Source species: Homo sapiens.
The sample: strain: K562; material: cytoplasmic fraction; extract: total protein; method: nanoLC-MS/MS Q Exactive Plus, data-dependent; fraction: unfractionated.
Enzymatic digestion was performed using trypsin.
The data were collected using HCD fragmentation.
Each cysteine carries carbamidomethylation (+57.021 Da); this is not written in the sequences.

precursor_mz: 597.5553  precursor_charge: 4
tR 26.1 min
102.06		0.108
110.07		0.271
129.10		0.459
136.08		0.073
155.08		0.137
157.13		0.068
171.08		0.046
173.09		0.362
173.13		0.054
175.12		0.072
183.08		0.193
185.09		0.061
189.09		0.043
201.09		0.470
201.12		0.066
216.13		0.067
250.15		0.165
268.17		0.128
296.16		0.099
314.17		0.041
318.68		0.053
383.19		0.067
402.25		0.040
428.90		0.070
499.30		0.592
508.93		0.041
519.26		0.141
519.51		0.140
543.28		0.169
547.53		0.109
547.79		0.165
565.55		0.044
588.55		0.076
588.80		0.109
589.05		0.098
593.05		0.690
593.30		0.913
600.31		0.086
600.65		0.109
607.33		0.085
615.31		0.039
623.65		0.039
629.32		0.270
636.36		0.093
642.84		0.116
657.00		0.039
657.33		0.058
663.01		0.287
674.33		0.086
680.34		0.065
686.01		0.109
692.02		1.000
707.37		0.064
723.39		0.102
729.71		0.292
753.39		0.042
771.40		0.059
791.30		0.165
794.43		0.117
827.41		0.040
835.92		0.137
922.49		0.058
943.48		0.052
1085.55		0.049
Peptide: EAISTSKEQEAKYQASHPNLR - near certain, 99%
Molecular formula: C101H163N31O36; Precursor error: +1.8 ppm; Bonds covered: 19 of 20; Source protein: Synaptosomal-associated protein 29 (SNAP29, O95721); Organism: Homo sapiens; Measured neutral mass: 2386.192 Da
Interpreted peaks: y18+++ (692.02), parent-NH3++++ (593.30), parent-H2O++++ (593.05), y4 (499.30), b2 (201.09), a2 (173.09), y19+++ (729.71), y17+++ (663.01), H immonium (110.07), y16+++ (629.32), b2-H2O (183.08), y9++ (543.28), y19++++ M+1 (547.79), y4++ (250.15), y18++++ (519.26), y18++++ M+1 (519.51), y14++ (835.92), y7 (794.43), y11++ (642.84), y15+++ M+1 (600.65), y19++++ (547.53), a1 (102.06), y6 (723.39), b3-H2O (296.16), y5 (636.36), y15+++ (600.31), y10++ (607.33), Y immonium (136.08), y1 (175.12), y11+++ (428.90), internal SK (216.13), b4-H2O (383.19), internal IS (201.12), y12++ (707.37), y13++ (771.40), y8 (922.49), internal IS-CO (173.13), y5++ (318.68), y16++ (943.48), y9 (1085.55), internal ST-H2O (171.08), internal ST (189.09), y20+++ (753.39), b3 (314.17), y3 (402.25), y14-NH3++ (827.41)